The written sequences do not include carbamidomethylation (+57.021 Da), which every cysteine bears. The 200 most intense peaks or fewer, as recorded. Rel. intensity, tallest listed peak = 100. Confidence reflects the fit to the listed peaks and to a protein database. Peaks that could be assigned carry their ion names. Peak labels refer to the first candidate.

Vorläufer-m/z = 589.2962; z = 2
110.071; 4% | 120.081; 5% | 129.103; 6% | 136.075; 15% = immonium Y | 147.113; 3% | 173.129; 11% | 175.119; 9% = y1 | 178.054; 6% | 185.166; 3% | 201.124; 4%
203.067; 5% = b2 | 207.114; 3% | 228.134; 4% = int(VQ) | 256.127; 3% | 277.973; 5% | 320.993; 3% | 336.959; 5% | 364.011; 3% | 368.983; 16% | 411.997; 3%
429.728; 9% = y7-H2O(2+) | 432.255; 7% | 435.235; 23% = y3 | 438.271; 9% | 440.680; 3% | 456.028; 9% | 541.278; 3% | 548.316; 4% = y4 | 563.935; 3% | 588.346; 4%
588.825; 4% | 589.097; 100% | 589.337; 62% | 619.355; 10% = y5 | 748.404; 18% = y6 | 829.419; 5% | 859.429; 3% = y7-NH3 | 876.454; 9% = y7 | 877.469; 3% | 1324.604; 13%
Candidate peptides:
- SDVQEAIPYR (confident, 99%)
Modified residues: none
Molecular formula: C51H80N14O18
Error: +0.3 ppm
Share of listed intensity explained: 26%
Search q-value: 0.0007
From protein: NEDD4-binding protein 2 (N4BP2, Q86UW6)
Location: 1060-1069
Taxon: Homo sapiens
Measured neutral mass: 1176.578 Da

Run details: Sample source (organism): Homo sapiens. The sample: strain: HEK293T; material: cell lysate immunoprecipitate; genotype: overexpression of tagged ZMYND8, ubiquitin and SPOP. Cleavage enzyme: trypsin. The instrument in this experiment was LTQ Orbitrap Elite. The software merged each recognised isotope cluster into one peak at charge 1.